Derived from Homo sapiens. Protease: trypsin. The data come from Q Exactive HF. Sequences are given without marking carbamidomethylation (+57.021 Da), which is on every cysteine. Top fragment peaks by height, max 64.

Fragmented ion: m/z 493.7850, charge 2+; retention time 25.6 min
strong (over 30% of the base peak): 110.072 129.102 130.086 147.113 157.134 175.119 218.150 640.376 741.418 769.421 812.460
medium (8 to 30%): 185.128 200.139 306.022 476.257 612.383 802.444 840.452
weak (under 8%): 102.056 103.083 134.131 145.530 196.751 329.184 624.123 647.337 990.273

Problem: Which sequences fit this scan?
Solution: ALGRLEEAK (very high)

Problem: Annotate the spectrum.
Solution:
- 129.102: y1-H2O
- 769.421: b7
- 130.086: y1-NH3
- 218.150: y2
- 147.113: y1
- 157.134: a2
- 640.376: b6
- 812.460: a8
- 840.452: b8
- 802.444: y7
- 200.139: y2-H2O
- 612.383: a6
- 185.128: b2
- 102.056: imm(E)
- 329.184: y3-H2O

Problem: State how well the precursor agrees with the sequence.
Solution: The error is -0.2 ppm relative to the theoretical m/z of 493.7851.